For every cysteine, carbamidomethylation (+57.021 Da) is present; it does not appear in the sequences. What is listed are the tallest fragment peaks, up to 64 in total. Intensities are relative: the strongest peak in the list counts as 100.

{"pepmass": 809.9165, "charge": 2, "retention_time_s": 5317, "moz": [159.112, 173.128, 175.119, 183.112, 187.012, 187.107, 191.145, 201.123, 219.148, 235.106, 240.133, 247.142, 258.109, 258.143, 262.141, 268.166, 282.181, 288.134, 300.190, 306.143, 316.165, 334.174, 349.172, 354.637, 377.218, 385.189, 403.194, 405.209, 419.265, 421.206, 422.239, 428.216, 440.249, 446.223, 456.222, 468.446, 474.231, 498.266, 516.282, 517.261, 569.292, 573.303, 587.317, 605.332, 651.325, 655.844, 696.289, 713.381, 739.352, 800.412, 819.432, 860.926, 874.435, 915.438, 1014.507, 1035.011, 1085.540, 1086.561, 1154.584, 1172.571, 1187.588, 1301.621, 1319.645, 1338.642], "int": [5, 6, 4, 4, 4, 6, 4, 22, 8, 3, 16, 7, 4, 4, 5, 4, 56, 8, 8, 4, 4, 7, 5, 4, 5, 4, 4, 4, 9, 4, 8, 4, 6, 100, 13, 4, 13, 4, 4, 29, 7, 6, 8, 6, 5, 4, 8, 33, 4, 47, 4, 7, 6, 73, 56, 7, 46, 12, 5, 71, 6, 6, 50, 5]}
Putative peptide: LSVFSAVDSPVAPSDK, 99%
Mods: none
Theoretical neutral mass: 1617.8250 Da
Error: -4.0 ppm
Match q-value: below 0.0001
Observed mass: 1617.818 Da
Order not shown by the fragments: L1-S2, P10-V11, D15-K16
Identified fragments:
  159.112 internal SV-CO
  173.128 a2
  183.112 b2-H2O
  187.107 internal SV
  201.123 b2
  219.148 internal VF-CO
  235.106 internal FS
  240.133 internal SAV-H2O
  247.142 internal VF
  258.143 internal SAV
  262.141 y2
  268.166 internal PVA
  282.181 b3-H2O
  288.134 internal FSA-H2O
  300.190 b3
  306.143 internal FSA
  316.165 internal SVF-H2O
  334.174 internal SVF
  349.172 y3
  405.209 internal VFSA
  421.206 internal SVFS
  428.216 y4-H2O
  446.223 y4
  516.282 b5-H2O
  517.261 y5
  587.317 b6-H2O
  605.332 b6
  651.325 y13-H2O^2
  713.381 y7
  800.412 y8
  819.432 b8
  915.438 y9
  1014.507 y10
  1085.540 y11
  1172.571 y12
  1301.621 y13-H2O
  1319.645 y13

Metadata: Organism of origin: Cricetulus griseus. The sample: strain: CHO-K1 (monoclonal antibody producing); material: cells; medium: SFM-II; treatment: temperature shift to 31 °C. Cleavage enzyme: trypsin. Acquisition details: instrument Orbitrap Eclipse, fragmentation HCD.